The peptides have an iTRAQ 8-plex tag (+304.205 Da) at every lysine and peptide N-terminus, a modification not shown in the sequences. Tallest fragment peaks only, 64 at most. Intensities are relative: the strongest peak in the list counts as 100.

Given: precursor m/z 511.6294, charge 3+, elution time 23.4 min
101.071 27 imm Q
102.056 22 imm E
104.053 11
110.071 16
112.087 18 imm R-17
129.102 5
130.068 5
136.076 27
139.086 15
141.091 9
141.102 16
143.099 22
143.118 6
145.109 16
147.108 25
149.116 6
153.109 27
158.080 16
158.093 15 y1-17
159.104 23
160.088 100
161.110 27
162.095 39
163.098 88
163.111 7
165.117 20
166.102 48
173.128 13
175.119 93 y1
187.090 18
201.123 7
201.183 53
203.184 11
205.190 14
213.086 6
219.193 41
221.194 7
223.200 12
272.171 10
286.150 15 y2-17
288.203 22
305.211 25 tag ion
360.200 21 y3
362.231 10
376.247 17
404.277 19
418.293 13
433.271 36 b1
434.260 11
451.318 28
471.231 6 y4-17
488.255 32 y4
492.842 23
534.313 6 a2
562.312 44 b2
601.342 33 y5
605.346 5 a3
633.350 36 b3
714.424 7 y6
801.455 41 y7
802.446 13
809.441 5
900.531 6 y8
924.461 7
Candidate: QEAVSLLQGQR [high, 99%]
Modifications: only the fixed ones
Neutral mass: 1531.866 Da

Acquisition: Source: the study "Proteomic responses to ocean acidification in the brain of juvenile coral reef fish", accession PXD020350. The material is from Acanthochromis polyacanthus. Sample details: material: whole brain; time: juvenile, 5 weeks old; extract: protein, tryptic peptides, SCX fractionated; mixed channels: control and elevated CO2 (short-term, long-term, inter-generational) for sensitive and tolerant parental phenotypes. The digesting enzyme was trypsin. Tandem mass spectra were obtained on Q Exactive HF.